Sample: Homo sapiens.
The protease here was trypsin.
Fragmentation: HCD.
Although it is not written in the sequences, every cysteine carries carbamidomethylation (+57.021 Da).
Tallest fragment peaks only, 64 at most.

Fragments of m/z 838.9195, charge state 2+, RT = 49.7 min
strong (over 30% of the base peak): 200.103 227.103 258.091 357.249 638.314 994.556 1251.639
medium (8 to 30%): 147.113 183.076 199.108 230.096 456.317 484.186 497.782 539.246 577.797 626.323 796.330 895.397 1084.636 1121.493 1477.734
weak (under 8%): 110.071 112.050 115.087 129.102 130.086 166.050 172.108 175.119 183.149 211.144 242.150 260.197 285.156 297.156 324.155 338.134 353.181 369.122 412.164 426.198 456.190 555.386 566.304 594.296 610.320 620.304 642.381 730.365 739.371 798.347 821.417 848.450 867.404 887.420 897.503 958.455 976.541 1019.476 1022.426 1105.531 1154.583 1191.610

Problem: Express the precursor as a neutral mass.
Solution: Take the m/z, subtract 1.00728, multiply what remains by 2, and you get 1675.824 Da.

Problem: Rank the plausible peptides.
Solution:
* AQPEPCPGPTGEVPLK	very strong

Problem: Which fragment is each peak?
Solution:
  147.113 y1
  260.197 y2
  357.249 y3
  456.317 y4
  642.381 y6
  897.503 y9
  994.556 y10
  497.782 y10(2+)
  1154.583 y11
  577.797 y11(2+)
  1251.639 y12
  626.323 y12(2+)
  1477.734 y14
  739.371 y14(2+)
  200.103 b2
  297.156 b3
  426.198 b4
  129.102 y1-H2O
  130.086 y1-NH3
  976.541 y10-H2O
  730.365 y14-H2O(2+)
  183.076 b2-NH3
  172.108 a2
  183.149 PL-CO internal
  199.108 PT internal
  211.144 PL internal
  227.103 PE internal
  230.096 PC-CO internal
  258.091 PC internal
  324.155 PEP internal
  353.181 PGPT internal
  412.164 PCPG internal
  484.186 PEPC internal
  539.246 PGPTGE internal